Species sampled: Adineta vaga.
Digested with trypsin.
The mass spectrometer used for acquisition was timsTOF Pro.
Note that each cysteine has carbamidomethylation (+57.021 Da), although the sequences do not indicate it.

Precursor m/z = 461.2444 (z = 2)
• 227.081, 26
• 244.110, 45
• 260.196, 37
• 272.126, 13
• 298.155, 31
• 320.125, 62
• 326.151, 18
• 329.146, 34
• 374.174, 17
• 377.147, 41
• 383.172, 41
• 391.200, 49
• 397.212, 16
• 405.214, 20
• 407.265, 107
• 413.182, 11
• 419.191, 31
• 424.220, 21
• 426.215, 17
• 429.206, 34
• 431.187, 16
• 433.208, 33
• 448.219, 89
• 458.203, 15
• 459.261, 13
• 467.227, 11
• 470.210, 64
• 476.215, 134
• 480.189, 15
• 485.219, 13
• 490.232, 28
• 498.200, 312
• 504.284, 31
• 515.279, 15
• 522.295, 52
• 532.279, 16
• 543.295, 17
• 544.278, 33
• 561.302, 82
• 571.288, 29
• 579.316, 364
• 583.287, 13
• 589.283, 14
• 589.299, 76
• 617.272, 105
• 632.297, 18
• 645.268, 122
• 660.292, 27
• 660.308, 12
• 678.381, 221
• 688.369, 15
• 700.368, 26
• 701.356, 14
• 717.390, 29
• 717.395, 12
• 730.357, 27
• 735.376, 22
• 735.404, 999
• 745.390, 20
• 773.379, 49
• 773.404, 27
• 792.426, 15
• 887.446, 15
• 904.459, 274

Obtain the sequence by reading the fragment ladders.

Precursor m/z = 461.2444, charge = 2+, neutral mass = 920.474 Da.

We read the y series from the C-terminus, starting from water plus a proton (19.018):
y2 260.196: +241.178 = a gap that fits K + L/I (order open)
y3 407.265: +147.069 = F
y4 522.295: +115.030 = D
y5 579.316: +57.021 = G
y6 678.381: +99.065 = V
y7 735.404: +57.023 = G
Last y ion to whole peptide (MH+): 186.08 = W

These steps get as far as WGVGDF<gap 241.178>, leaving the gaps open.

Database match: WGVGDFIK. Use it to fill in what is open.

- IK: calculated 241.179, observed 241.178
Whole peptide: calculated 920.476 Da, measured 920.474.

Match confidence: firm
Assignments: 260.20 y2 +IK; 407.27 y3 +F; 522.30 y4 +D; 579.32 y5 +G; 678.38 y6 +V; 735.40 y7 +G; 244.11 b2 +WG; 504.28 y4-H2O; 561.30 y5-H2O; 717.40 y7-H2O; 272.13 internal VGD; 320.13 internal GDF; 329.15 internal GVGD; 419.19 internal VGDF; 433.21 internal GDFI